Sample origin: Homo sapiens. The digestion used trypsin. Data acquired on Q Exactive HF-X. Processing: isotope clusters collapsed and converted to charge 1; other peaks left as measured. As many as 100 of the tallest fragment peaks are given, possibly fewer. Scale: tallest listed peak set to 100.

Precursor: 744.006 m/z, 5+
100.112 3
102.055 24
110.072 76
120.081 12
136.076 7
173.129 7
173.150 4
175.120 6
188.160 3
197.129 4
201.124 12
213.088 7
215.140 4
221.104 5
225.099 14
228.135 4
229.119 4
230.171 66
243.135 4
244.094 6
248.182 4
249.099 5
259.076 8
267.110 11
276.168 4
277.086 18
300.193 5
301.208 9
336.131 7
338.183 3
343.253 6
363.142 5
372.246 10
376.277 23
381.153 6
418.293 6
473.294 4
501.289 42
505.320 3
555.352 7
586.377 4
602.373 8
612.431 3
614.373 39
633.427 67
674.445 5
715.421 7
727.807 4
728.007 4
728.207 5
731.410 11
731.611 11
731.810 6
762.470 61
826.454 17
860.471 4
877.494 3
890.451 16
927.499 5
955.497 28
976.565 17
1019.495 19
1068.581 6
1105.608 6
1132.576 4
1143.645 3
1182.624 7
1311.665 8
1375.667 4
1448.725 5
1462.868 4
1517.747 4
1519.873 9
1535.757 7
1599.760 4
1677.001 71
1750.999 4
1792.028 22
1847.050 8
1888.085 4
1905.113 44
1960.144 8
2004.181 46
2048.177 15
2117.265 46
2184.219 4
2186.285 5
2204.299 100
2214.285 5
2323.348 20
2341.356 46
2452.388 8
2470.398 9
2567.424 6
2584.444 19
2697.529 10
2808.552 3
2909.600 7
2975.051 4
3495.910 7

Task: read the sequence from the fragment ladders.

Converting the precursor at m/z 744.006 (5+) to neutral mass gives 3714.994 Da.

Start at 19.018 (water plus a proton) and follow the y series from the C-terminus:
y1 376.277: +357.259 = K(+229.16)
y3 633.427: +257.150 = a mass that would fit R + T
y4 762.470: +129.043 = E
y5 877.494: +115.024 = D
y6 976.565: +99.071 = V
y7 1105.608: +129.043 = E
y8 1462.868: +357.260 = K(+229.16)
y10 1677.001: +214.133 = a mass that would fit L/I + T
y11 1792.028: +115.027 = D
y12 1905.113: +113.085 = L/I
y13 2004.181: +99.068 = V
y14 2117.265: +113.084 = L/I
y15 2204.299: +87.034 = S
y16 2341.356: +137.057 = H
y17 2470.398: +129.042 = E
y18 2584.444: +114.046 = N
y19 2697.529: +113.085 = L/I
What remains between the final y ion and the whole peptide (MH+)? 1018.47 = an unassigned stretch

Start at 1.007 (a proton) and follow the b series from the N-terminus:
b1 301.208: +300.201 = A with the terminal +229.16
b2 372.246: +71.038 = A
b3 501.289: +129.043 = E
b4 614.373: +113.084 = L/I
b6 890.451: +276.078 = a mass that would fit E + M(+15.99)
b7 1019.495: +129.044 = E
b8 1132.576: +113.081 = L/I
b10 1375.667: +243.091 = a mass that would fit D + Q, or E + N, or G + W
b12 1599.760: +224.093 = a mass that would fit H + S

From these steps alone: (+229.16)-AAEL<gap 276.078>ELNEHSLVLD<gap 214.133>K(+229.16)EVDE<gap 257.150>K(+229.16). L is written for L/I.

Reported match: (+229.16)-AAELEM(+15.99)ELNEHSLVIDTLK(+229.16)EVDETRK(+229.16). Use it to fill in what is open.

The gap of 276.078 is EM(+15.99), calculated 276.078.
The gap of 214.133 is TL, calculated 214.132.
The gap of 257.150 is TR, calculated 257.149.
Calculated mass 3714.996 Da; observed 3714.994 Da.

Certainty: secure
What each peak is: 376.277 = y1+, 633.427 = y3+, 762.470 = y4+, 877.494 = y5+, 976.565 = y6+, 1105.608 = y7+, 1462.868 = y8+, 1677.001 = y10+, 1792.028 = y11+, 1905.113 = y12+, 2004.181 = y13+, 2117.265 = y14+, 2204.299 = y15+, 2341.356 = y16+, 2470.398 = y17+, 2584.444 = y18+, 2697.529 = y19+, 301.208 = b1+, 372.246 = b2+, 501.289 = b3+, 614.373 = b4+, 890.451 = b6+, 1019.495 = b7+, 1132.576 = b8+, 1375.667 = b10+, 1599.760 = b12+, 860.471 = y5-NH3+, 1888.085 = y12-NH3+, 2186.285 = y15-H2O+, 2323.348 = y16-H2O+, 2452.388 = y17-H2O+, 2567.424 = y18-NH3+, 2808.552 = y20-H2O+, 2909.600 = y21-CH4SO+, 826.454 = b6-CH4SO+, 955.497 = b7-CH4SO+, 1068.581 = b8-CH4SO+, 1182.624 = b9-CH4SO+, 1311.665 = b10-CH4SO+, 1448.725 = b11-CH4SO+, 1535.757 = b12-CH4SO+, 473.294 = a3+, 586.377 = a4+, 173.129 = internal SL-CO, 197.129 = internal TL-H2O, 201.124 = internal SL, 215.140 = internal TL, 225.099 = internal HS, 228.135 = internal LN, 229.119 = internal ID, 243.135 = internal EL, 244.094 = internal NE, 249.099 = internal EH-H2O, 259.076 = internal EM(+15.99)-H2O, 267.110 = internal EH, 277.086 = internal EM(+15.99), 300.193 = internal SLV, 338.183 = internal HSL, 363.142 = internal NEH-H2O, 381.153 = internal NEH, 102.055 = imm. E, 110.072 = imm. H, 230.171 = intact tag